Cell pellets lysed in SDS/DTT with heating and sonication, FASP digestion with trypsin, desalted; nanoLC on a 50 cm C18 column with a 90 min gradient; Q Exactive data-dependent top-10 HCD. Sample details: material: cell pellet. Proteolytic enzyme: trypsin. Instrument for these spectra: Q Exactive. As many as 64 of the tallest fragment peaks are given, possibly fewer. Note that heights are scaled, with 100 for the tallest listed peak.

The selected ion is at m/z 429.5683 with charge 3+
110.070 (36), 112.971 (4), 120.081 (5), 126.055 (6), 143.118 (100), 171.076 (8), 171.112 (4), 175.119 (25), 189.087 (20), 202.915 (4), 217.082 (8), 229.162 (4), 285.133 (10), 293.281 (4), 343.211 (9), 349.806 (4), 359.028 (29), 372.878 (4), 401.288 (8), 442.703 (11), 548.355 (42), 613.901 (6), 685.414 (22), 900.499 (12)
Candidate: GISENTHFLLR (very strong, 99%)
Modifications: none
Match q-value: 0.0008
Precursor neutral mass: 1285.683 Da
Order taken from the database: G1-I2, S3-E4, N5-T6
Peak annotations: 175.119 (y1) | 401.288 (y3) | 548.355 (y4) | 685.414 (y5) | 343.211 (y5^2) | 900.499 (y7) | 171.112 (b2) | 143.118 (a2) | 189.087 (SE-28 internal) | 217.082 (SE internal) | 285.133 (HF internal) | 110.070 (Imm-H) | 120.081 (Imm-F)